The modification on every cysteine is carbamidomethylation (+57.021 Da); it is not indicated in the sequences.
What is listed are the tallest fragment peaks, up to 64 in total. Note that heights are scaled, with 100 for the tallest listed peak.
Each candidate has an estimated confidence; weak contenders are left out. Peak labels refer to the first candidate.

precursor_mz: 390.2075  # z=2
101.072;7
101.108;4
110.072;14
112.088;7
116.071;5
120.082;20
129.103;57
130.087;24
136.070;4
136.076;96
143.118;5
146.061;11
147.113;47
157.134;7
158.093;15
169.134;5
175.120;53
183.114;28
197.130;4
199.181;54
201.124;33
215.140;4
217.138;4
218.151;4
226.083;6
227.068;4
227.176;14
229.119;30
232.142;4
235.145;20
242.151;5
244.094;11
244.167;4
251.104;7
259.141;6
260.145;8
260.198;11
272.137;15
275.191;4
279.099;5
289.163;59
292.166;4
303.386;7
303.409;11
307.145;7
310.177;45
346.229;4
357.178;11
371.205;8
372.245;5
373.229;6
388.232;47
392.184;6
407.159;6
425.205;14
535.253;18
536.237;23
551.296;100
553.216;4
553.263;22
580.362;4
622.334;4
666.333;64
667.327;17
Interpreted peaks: 175.120 = y1 +R; 232.142 = y2 +G; 289.163 = y3 +G; 388.232 = y4 +V; 551.296 = y5 +Y; 229.119 = b2 +LD; 392.184 = b3 +Y; 158.093 = y1-NH3; 272.137 = y3-NH3; 371.205 = y4-NH3; 201.124 = a2; 251.104 = internal-DY-CO; 279.099 = internal-DY; 112.088 = imm. R-NH3; 136.076 = imm. Y
Interpretation: LDYVGGR
Assignment confidence: 99%
Could also be: none close
Mods: none
Molecular formula: C34H54N10O11
Calculated mass: 778.3974 Da
Precursor error: +4.0 ppm
Intensity explained: 42%
Bond coverage: 5 of 6
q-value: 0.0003
Species: Drosophila melanogaster

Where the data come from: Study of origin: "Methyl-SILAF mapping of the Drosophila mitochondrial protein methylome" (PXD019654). Sample: Drosophila melanogaster. Proteins were proteolysed with trypsin. The peptide ions were fragmented by HCD.